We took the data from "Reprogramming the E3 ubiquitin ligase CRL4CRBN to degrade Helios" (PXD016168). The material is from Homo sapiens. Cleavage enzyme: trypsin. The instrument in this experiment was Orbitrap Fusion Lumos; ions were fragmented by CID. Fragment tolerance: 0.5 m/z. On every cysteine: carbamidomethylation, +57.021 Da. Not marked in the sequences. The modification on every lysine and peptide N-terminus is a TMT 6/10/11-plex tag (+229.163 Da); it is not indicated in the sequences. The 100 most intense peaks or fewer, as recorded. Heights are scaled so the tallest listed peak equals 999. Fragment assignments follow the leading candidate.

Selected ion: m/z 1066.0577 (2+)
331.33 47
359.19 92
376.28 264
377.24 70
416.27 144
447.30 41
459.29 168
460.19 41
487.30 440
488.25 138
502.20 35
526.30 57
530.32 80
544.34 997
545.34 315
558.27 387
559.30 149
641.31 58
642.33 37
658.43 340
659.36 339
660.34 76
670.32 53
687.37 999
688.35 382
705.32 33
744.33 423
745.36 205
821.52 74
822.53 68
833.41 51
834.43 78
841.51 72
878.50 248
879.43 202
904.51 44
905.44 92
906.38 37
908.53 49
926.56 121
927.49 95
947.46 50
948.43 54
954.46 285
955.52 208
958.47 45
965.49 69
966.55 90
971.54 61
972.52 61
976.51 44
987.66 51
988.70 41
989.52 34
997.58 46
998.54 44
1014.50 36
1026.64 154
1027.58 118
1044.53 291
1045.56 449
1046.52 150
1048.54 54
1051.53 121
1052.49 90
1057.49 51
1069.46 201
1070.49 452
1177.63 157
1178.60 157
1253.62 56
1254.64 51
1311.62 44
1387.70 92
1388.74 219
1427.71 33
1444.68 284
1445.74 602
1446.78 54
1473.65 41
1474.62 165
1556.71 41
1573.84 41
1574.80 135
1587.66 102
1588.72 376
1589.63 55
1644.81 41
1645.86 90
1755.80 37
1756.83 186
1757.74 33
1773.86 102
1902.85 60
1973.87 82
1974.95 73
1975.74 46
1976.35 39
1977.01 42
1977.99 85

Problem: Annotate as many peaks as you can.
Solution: y1 +K at 376.28; y2 +A at 447.30; y3 +P at 544.34; y4 +N at 658.43; y5 +Y at 821.52; y6 +G at 878.50; y7 +S at 965.49; y9 +DP at 1177.63; y11 +PL at 1387.70; y12 +G at 1444.68; y13 +E at 1573.84; y14 +A at 1644.81; b1 +E at 359.19; b2 +G at 416.27; b3 +A at 487.30; b4 +A at 558.27; b5 +E at 687.37; b6 +G at 744.33; b7 +P at 841.51; b8 +L at 954.46; b9 +D at 1069.46; b11 +PS at 1253.62; b13 +GY at 1473.65; b14 +N at 1587.66; b16 +PA at 1755.80; y3-H2O at 526.30; y4-NH3 at 641.31; y7-H2O at 947.46; y7-NH3 at 948.43; y8-H2O at 1044.53; y8-NH3 at 1045.56; y12-NH3 at 1427.71; y13-NH3 at 1556.71; b5-NH3 at 670.32; b9-H2O at 1051.53; a1 at 331.33; a3 at 459.29; a4 at 530.32; y1 isotope at 377.24; b3 isotope at 488.25; y3 isotope at 545.34; b4 isotope at 559.30; b5 isotope at 688.35; b6 isotope at 745.36; b8 isotope at 955.52; y8-NH3 isotope at 1046.52; b9-H2O isotope at 1052.49; b11 isotope at 1254.64

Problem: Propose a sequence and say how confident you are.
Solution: EGAAEGPLDPSGYNPAK, confident, 99%

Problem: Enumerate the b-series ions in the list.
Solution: b1, b2, b3, b4, b5, b6, b7, b8, b9, b11, b13, b14 and b16.

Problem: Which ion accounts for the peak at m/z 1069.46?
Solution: Ion: b9. m/z: 1069.46. Corresponds to the first 9 residues (EGAAEGPLD), charge 1+.